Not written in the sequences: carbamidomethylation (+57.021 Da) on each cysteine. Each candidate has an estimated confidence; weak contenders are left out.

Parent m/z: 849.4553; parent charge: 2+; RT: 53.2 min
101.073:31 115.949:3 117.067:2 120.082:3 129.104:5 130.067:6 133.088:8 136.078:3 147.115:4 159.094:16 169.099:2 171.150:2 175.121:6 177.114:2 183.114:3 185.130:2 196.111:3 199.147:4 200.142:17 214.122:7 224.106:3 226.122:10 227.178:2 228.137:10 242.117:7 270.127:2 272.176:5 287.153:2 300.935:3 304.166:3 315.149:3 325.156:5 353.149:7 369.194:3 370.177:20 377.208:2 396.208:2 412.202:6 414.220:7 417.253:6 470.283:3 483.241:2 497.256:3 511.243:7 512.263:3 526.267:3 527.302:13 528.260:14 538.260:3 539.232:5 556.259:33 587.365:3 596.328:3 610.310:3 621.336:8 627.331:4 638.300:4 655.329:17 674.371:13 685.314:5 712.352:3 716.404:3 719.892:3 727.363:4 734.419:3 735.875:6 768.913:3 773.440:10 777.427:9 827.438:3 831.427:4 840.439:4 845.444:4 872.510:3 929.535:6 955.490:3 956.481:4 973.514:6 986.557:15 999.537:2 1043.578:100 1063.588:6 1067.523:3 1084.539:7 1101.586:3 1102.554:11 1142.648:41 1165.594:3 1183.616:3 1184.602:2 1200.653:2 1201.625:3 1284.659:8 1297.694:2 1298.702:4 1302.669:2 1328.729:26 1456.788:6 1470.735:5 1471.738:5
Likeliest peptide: SPQWRGGGVVFGPTPR - 90%
Formula: C77H116N24O20 | Calculated mass: 1696.8798 Da | Precursor error: +9.6 ppm | Intensity explained: 33% | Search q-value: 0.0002 | Order not shown by the fragments: S1-R5, P13-T14
Peak identities: 175.121 y1 | 272.176 y2 | 470.283 y4 | 527.302 y5 | 674.371 y6 | 773.440 y7 | 872.510 y8 | 929.535 y9 | 986.557 y10 | 1043.578 y11 | 214.122 internal GGV | 412.202 internal PQW | 101.073 immonium Q | 120.082 immonium F | 159.094 immonium W

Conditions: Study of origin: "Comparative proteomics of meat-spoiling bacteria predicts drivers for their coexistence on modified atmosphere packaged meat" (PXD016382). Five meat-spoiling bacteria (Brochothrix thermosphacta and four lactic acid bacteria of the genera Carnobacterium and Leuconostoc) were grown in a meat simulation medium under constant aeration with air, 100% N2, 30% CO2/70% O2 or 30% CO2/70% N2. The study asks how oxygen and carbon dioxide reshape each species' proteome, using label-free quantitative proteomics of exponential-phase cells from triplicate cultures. Experimental condition: material: bacterial cells; medium: meat simulation medium; time: exponential growth phase. The digestion used trypsin. Tandem mass spectra were obtained on Q Exactive HF-X by means of HCD fragmentation.